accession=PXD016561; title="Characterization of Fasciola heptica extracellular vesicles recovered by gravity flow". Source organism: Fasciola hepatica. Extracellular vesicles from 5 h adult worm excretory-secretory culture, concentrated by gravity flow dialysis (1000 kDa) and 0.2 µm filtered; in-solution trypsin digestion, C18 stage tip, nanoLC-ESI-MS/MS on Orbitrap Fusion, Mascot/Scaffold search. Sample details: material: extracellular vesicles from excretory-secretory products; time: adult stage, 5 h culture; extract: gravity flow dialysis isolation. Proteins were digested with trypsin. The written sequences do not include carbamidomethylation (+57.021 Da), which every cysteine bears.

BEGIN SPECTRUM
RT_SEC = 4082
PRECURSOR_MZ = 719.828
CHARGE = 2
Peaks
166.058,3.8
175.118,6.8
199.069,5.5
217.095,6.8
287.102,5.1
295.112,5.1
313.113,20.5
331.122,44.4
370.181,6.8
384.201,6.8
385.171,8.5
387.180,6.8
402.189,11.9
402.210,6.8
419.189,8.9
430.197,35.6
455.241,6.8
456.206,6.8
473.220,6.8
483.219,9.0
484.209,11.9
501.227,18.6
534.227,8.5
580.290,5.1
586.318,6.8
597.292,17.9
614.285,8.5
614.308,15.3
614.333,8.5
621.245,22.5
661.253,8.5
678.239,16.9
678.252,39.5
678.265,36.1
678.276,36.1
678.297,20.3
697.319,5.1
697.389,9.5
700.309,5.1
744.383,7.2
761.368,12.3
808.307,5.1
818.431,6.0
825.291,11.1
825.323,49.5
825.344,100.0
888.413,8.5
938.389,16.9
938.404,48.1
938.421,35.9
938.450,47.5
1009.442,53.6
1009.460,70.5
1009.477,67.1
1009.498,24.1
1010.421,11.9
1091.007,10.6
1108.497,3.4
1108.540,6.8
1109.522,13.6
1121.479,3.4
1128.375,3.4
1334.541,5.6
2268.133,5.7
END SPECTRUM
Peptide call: DTNVALFGSDEDR - almost certain, 99%
Mods: none
Molecular formula: C59H91N17O25
Monoisotopic mass: 1437.6372 Da
Share of listed intensity explained: 44%
Cleavages seen: 8 of 12
From protein: Actin regulatory protein CAP-G (D915_001001, A0A2H1CU16)
Taxon: Fasciola hepatica
Neutral mass: 1437.641 Da
Stretches of unproven order: D1-N3, S9-D10, E11-D12
What each peak is: {"y1": 175.118, "y3": 419.189, "y5": 621.245, "y6": 678.265, "y7": 825.344, "y8": 938.421, "y9": 1009.460, "y10": 1108.540, "b3": 331.122, "b4": 430.197, "b5": 501.227, "b6": 614.308, "b7": 761.368, "y6-NH3": 661.253, "y7-NH3": 808.307, "b2-H2O": 199.069, "b3-H2O": 313.113, "b5-H2O": 483.219, "b5-NH3": 484.209, "b6-NH3": 597.292, "b9-NH3": 888.413, "a6": 586.318}